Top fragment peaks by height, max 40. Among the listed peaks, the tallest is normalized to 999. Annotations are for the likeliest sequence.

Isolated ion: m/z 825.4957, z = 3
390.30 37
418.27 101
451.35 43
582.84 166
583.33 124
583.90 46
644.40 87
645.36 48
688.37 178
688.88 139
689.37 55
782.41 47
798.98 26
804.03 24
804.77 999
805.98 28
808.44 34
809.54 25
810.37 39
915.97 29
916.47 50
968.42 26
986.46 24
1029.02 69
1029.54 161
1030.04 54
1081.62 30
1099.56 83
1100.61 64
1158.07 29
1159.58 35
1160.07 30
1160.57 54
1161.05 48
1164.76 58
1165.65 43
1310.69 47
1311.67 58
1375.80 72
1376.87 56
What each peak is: 451.35 = y1 +K[TMTpro]; 1164.76 = y5; 582.84 = y5²⁺; 1375.80 = y7 +PN; 688.37 = y7²⁺; 916.47 = y12²⁺; 1029.54 = y14²⁺ +PE; 418.27 = b1 +[TMTpro]-L; 644.40 = b3 +PE; 986.46 = b7; 1099.56 = b8 +L; 1310.69 = b10 +PN; 810.37 = b5-H2O; 1081.62 = b8-H2O; 390.30 = a1; 645.36 = b3 isotope; 1100.61 = b8 isotope; 1165.65 = y5 isotope; 1376.87 = y7 isotope
Suggested sequence: [TMTpro]-LPEPSASLPNPPSK[TMTpro]K[TMTpro] (very likely, 90%)
Mods: a TMTpro tag on the N-terminus, a TMTpro tag on K14 and a TMTpro tag on K15; Molecular formula: C94[13C]21H191N21[15N]6O31; Calculated mass: 2473.4726 Da; Cleavages seen: 6 of 14; Source protein: Ribonuclease H2 subunit B (RNASEH2B, Q5TBB1)

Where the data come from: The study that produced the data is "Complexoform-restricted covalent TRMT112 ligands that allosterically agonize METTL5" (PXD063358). The sample material stems from Homo sapiens. Experimental condition: strain: Ramos; material: cells; extract: streptavidin enrichment of probe-labelled proteins (protein-directed ABPP); method: TMT multiplex, MS3, Orbitrap; multiplexed conditions: DMSO or competitors FWG-1A, FWG-1B, FWG-2A, FWG-2B (50 µM, 3 h) followed by alkyne probes FWG-3A, FWG-3B, FWG-4A, FWG-4B (10 µM, 1 h); fraction: 09. Digested with trypsin. MS/MS fragmentation: CID. Fragment masses are of low resolution, good to about 0.5 m/z.